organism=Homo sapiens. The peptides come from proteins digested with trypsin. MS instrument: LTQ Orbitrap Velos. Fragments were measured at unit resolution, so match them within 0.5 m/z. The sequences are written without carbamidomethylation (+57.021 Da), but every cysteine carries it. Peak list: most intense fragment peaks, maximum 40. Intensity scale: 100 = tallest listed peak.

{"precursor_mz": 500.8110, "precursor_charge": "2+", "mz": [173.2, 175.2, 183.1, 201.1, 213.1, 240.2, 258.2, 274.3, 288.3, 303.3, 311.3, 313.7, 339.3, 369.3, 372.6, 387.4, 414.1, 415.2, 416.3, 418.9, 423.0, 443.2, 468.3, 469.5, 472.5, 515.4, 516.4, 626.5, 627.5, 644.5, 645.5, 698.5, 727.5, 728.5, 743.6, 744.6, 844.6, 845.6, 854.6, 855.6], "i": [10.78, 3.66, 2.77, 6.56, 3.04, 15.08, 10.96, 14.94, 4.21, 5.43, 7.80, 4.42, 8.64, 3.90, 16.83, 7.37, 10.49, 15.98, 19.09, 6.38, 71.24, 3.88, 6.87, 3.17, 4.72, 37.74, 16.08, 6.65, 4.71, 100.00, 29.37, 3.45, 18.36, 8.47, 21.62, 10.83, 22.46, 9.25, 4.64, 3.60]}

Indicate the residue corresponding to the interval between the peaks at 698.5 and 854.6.
gap=156.1; residue=arginine (R); residue mass=156.1

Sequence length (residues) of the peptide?
9 residues.

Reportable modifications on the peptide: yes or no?
No, none.

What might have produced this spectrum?
GVTVEVIRK
Match confidence: 99%

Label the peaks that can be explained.
y2	303.3
y3	416.3
y4	515.4
y5	644.5
y6	743.6
y6++	372.6
y7	844.6
y7++	423.0
y8++	472.5
b3	258.2
b7	698.5
b8	854.6
y5-H2O	626.5
b3-H2O	240.2
b4-H2O	339.3
b5-H2O	468.3
y4 isotope	516.4
y5 isotope	645.5
y6 isotope	744.6
y7 isotope	845.6

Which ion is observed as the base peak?
The peak at m/z 644.5 belongs to y5, i.e. the last 5 residues (EVIRK), charge 1+.

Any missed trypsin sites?
It contains 1, located after R8.